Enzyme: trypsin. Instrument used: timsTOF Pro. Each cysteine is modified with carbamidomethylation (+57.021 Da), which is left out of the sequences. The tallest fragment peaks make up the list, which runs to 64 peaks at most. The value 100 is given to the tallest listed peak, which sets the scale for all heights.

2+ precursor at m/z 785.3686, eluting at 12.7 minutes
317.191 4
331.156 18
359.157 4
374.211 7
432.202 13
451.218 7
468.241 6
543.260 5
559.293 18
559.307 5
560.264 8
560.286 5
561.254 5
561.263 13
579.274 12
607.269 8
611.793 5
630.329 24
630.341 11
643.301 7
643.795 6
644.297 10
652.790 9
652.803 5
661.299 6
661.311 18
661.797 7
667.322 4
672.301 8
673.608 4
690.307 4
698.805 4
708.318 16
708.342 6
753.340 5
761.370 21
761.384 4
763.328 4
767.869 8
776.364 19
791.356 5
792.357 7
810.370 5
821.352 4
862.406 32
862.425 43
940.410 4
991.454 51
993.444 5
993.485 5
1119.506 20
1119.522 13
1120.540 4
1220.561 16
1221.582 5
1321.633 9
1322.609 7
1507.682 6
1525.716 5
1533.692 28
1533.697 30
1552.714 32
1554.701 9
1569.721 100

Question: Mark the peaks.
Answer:
y3 +AAR: 317.191
y4 +G: 374.211
y6 +NA: 559.293
y7 +A: 630.329
y8 +M: 761.370
y9 +T: 862.425
y10 +E: 991.454
y11 +Q: 1119.522
y11 2+: 560.264
y12 +T: 1220.561
y13 +T: 1321.633
y13 2+: 661.311
b4: 451.218
b5 +Q: 579.274
b6 +E: 708.318
b8 +TM: 940.410
y13-NH3 2+: 652.803
b5-H2O: 561.263
b6-H2O: 690.307
b7-H2O: 791.356
b9-H2O: 993.444
p-H2O 2+: 776.364
p: 1569.721
internal TQE: 359.157

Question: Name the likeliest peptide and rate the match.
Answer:
1) TFTTQETMANAGAAR	99%

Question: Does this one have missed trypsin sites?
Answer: Missed cleavages: none.